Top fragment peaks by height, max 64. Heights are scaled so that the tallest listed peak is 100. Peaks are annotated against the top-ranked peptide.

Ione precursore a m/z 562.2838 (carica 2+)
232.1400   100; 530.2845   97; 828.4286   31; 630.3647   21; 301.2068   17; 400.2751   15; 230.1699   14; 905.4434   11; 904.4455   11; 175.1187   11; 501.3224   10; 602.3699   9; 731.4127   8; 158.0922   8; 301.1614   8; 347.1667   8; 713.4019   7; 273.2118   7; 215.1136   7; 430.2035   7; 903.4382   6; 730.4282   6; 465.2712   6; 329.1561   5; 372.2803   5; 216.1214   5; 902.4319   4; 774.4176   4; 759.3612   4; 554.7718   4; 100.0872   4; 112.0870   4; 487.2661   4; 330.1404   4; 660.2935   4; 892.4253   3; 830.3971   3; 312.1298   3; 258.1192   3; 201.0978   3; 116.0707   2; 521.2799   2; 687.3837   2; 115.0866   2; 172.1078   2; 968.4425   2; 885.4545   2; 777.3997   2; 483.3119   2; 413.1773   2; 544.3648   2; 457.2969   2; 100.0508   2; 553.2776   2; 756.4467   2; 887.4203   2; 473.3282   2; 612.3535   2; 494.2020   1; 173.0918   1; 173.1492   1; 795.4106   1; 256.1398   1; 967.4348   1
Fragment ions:
y1 +R	175.1187
y2 +G	232.1400
y3 +N(+0.98)	347.1667
y4 +M(+15.99)	494.2020
b1 +(+229.16)-A	301.2068
b2 +V	400.2751
b3 +T	501.3224
b4 +E	630.3647
b5 +M(+15.99)	777.3997
b6 +N(+0.98)	892.4253
y1-NH3	158.0922
y2-NH3	215.1136
y3-H2O	329.1561
y3-NH3	330.1404
y4-CH4SO	430.2035
y6-CH4SO	660.2935
y7-CH4SO	759.3612
b3-H2O	483.3119
b4-H2O	612.3535
b5-CH4SO	713.4019
b6-CH4SO	828.4286
b7-CH4SO	885.4545
a1	273.2118
a2	372.2803
a3	473.3282
a4	602.3699
parent-CH4SO++	530.2845
parent-H2O++	553.2776
imm R-NH3	112.0870
whole tag	230.1699
Matches: {"(+229.16)-AVTEM(+15.99)N(+0.98)GR": "high"}
Modifications: a TMT 6/10/11-plex tag on the N-terminus, oxidation on M5 and deamidation on N6 | Molecular formula: C42[13C]4H79N12[15N]O17S | Mass error: -1.0 ppm | Cleavages seen: 7 of 7 | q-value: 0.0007 | Observed mass: 1122.553 Da | Order not shown by the fragments: none

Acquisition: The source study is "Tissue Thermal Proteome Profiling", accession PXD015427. The sample was obtained from Rattus norvegicus. The proteins underwent trypsin digestion. For these measurements the instrument was Q Exactive and fragmentation was done by HCD.